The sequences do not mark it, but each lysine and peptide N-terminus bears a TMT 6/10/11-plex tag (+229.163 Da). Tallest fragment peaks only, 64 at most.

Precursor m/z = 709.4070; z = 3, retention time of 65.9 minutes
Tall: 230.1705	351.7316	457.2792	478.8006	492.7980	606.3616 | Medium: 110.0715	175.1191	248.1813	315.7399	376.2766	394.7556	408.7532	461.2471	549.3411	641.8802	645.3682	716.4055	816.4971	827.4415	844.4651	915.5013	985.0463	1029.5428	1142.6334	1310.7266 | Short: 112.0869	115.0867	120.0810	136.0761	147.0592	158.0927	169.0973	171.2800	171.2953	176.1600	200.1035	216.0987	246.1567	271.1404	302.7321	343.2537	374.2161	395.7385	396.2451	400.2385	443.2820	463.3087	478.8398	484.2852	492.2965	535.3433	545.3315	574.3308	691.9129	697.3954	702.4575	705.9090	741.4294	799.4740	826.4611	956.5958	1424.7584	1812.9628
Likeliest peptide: KDNPALNAQAALSQAR
Confidence: very strong
Mods: only the fixed ones; Formula: C85[13C]8H158N26[15N]2O28; Explained intensity: 74%; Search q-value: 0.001; Protein: Protein ZNRD2 (ZNRD2, O60232); Taxon: Homo sapiens
Identified fragments:
112.0869,R-NH3 immonium
158.0927,y1-NH3
169.0973,internal PA
175.1191,y1
200.1035,internal AQ
216.0987,internal SQ
230.1705,whole tag
246.1567,y2
271.1404,internal AQA
351.7316,b2²⁺
374.2161,y3
400.2385,b3-NH3²⁺
408.7532,b3²⁺
457.2792,b4²⁺
461.2471,y4
484.2852,b5-NH3²⁺
492.7980,b5²⁺
549.3411,b6²⁺
574.3308,y5
606.3616,b7²⁺
641.8802,b8²⁺
645.3682,y6
697.3954,b9-NH3²⁺
702.4575,b2
705.9090,b9²⁺
716.4055,y7
741.4294,b10²⁺
799.4740,b3-NH3
816.4971,b3
826.4611,y8-H2O
827.4415,y8-NH3
844.4651,y8
915.5013,y9
1029.5428,y10
1142.6334,y11
1310.7266,y13
1424.7584,y14

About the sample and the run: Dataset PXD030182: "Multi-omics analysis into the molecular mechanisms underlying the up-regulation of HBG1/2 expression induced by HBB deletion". The sample comes from Homo sapiens. Recorded for this sample: strain: HUDEP2; material: cells; mixed conditions: wild type and HBB knockout. Digestion protease: trypsin. The measurements used LTQ Orbitrap as the mass spectrometer and HCD for fragmentation.